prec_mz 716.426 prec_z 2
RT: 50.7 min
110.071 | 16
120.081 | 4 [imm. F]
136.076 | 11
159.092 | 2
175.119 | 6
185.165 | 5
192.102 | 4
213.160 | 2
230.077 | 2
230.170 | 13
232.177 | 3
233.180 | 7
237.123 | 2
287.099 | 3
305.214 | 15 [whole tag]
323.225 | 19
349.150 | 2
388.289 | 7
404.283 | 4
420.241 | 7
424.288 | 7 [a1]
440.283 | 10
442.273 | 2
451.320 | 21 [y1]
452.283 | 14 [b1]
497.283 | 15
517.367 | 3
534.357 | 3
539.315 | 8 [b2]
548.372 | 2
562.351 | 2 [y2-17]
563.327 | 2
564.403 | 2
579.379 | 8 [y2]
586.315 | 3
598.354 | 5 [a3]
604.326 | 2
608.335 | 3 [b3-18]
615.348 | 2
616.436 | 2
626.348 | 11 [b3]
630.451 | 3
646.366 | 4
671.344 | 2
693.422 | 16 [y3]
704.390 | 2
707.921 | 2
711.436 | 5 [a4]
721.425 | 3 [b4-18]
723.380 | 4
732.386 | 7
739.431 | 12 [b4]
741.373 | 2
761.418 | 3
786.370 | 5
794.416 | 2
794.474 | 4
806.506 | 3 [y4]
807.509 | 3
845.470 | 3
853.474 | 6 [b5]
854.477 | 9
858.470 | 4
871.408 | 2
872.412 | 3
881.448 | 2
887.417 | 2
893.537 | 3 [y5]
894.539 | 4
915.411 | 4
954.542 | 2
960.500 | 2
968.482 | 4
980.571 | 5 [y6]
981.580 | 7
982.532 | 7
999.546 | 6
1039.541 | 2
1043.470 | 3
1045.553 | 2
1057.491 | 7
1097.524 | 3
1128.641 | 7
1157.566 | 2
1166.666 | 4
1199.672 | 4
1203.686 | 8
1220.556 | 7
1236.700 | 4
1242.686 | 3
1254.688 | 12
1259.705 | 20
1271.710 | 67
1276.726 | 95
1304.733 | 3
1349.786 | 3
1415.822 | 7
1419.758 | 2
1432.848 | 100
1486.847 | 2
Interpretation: (+304.21)-FSSLNQK(+304.21)
P(correct): 99%
Molecular formula: C52[13C]14H108N12[15N]4O18
Calculated monoisotopic mass: 1430.8379 Da
Share of listed intensity explained: 19%
Cleavages seen: 6 of 6
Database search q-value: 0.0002

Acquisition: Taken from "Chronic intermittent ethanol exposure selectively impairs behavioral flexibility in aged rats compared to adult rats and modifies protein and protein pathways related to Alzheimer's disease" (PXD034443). Species: Rattus norvegicus. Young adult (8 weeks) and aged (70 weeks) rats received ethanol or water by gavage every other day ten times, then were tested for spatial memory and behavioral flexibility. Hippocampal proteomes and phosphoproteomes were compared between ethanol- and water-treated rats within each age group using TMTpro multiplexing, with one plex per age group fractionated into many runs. Recorded for this sample: material: hippocampus; time: young adult (8 weeks old at start); tmt mix: ethanol gavage and water gavage rats; fraction: 16. Proteins were proteolysed with trypsin. Acquired on Q Exactive HF.